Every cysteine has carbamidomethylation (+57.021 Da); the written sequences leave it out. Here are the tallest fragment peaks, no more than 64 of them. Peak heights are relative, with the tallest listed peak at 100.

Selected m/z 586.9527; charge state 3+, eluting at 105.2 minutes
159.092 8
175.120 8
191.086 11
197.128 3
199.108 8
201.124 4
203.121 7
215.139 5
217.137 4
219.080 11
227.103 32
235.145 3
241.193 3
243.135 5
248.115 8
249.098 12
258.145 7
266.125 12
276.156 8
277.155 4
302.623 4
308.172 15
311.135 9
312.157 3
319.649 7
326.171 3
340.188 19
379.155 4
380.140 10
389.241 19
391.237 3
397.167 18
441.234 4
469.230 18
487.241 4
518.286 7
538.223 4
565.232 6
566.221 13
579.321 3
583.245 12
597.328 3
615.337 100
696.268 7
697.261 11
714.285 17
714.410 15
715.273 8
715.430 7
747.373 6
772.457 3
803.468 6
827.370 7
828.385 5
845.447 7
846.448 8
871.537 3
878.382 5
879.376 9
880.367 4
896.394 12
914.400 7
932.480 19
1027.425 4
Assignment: QHMWMLSMVPELEK
Posterior probability: 99%
Could also be: none
Intensity explained: 78%; Cleavages seen: 11 of 13; Precursor neutral mass: 1757.836 Da
Peak annotations: 159.092 -> immonium W, 191.086 -> internal-SM-CO, 197.128 -> internal-VP, 199.108 -> internal-PE-CO, 201.124 -> internal-LS, 215.139 -> internal-EL-CO, 219.080 -> internal-SM, 227.103 -> internal-PE, 243.135 -> internal-EL, 248.115 -> b2-H2O, 249.098 -> b2-NH3, 258.145 -> y2-H2O, 266.125 -> b2, 276.156 -> y2, 308.172 -> y5^2, 326.171 -> internal-VPE, 340.188 -> internal-PEL, 379.155 -> b3-H2O, 380.140 -> b3-NH3, 389.241 -> y3, 397.167 -> b3, 469.230 -> internal-PELE, 518.286 -> y4, 565.232 -> b4-H2O, 566.221 -> b4-NH3, 583.245 -> b4, 597.328 -> y5-H2O, 615.337 -> y5, 697.261 -> b5-NH3, 714.285 -> b5, 714.410 -> y6, 747.373 -> y12^2, 827.370 -> b6, 845.447 -> y7, 896.394 -> b7-H2O, 914.400 -> b7, 932.480 -> y8, 1027.425 -> b8-H2O

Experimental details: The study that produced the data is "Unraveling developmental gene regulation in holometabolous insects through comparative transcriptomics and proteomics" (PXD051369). Sample organism: Bombyx mori. The sample: material: whole animal; time: pupa, day 3 post-pupation; stage: pupa. The peptides come from proteins digested with trypsin. Spectra were acquired by HCD fragmentation; the instrument was Orbitrap Exploris 480.